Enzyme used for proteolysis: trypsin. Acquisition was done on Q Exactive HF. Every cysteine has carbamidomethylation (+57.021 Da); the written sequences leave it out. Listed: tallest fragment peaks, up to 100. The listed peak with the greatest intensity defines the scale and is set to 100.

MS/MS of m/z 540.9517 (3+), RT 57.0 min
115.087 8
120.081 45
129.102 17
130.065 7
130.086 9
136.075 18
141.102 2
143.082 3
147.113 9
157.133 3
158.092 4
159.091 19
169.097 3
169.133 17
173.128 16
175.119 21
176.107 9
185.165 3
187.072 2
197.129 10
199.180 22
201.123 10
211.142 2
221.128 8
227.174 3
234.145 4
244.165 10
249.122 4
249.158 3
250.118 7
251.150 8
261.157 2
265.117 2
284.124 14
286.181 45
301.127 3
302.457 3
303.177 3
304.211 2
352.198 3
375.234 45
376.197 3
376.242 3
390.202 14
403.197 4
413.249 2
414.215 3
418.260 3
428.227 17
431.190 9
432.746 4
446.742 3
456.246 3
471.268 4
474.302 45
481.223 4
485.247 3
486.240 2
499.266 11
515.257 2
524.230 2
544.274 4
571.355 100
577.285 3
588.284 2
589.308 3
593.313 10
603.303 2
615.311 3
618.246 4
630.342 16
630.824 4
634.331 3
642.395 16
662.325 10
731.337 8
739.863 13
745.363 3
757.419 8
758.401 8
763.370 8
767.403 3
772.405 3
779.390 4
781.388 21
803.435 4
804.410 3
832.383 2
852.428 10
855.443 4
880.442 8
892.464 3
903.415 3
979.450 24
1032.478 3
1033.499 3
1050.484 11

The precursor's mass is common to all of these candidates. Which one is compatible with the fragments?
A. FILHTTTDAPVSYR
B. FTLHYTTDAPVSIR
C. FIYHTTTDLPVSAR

Option B. Matched b and y fragment ions: 2 for A, 13 for B and 7 for C.

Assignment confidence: 99%
Explained peaks:
y1 175.119
y3 375.234
y4 474.302
y5 571.355
y5^2+ 286.181
y6 642.395
y7 757.419
b2 249.122
b4 499.266
b5 662.325
b6 763.370
b8 979.450
b9 1050.484
y1-NH3 158.092
b6-H2O 745.363
b8-H2O^2+ 481.223
b9-H2O 1032.478
a2 221.128
a4 471.268
a5 634.331
internal AP-CO 141.102
internal AP 169.097
internal PV-CO 169.133
internal SI-CO 173.128
internal DA 187.072
internal PV 197.129
internal SI 201.123
internal LH 251.150
internal YT 265.117
internal DAP 284.124
internal HY 301.127
internal TLH 352.198
internal LHY 414.215
internal TLHY 515.257
Imm-F 120.081
Imm-Y 136.075